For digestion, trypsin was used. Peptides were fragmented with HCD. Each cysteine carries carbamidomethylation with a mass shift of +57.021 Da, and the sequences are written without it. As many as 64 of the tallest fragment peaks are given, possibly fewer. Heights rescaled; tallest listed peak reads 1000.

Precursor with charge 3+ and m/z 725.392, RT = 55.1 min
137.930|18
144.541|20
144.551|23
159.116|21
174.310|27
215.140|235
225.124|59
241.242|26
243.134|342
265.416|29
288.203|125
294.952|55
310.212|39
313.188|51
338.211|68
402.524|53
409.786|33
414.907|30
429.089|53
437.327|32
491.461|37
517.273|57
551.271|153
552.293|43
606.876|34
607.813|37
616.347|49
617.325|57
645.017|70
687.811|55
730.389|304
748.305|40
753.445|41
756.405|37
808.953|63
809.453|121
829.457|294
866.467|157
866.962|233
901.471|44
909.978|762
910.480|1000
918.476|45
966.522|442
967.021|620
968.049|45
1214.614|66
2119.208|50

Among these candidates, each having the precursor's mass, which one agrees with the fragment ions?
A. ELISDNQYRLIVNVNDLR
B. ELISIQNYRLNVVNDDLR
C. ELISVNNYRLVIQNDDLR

A - ELISDNQYRLIVNVNDLR. Matched b and y fragment ions: 10 for A, 5 for B and 5 for C.

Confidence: 0.99
Peak annotations: y2 288.203 | y4 517.273 | y5 616.347 | y6 730.389 | y7 829.457 | y13^2+ 808.953 | y14^2+ 866.467 | y15^2+ 909.978 | y16^2+ 966.522 | b2 243.134 | y15-NH3^2+ 901.471 | b2-H2O 225.124 | b3-H2O 338.211 | b9-H2O^2+ 551.271 | b10-H2O 1214.614 | b10-H2O^2+ 607.813 | a2 215.140 | int VNV 313.188 | y13^2+ 13C 809.453 | y14^2+ 13C 866.962 | y15^2+ 13C 910.480 | y16^2+ 13C 967.021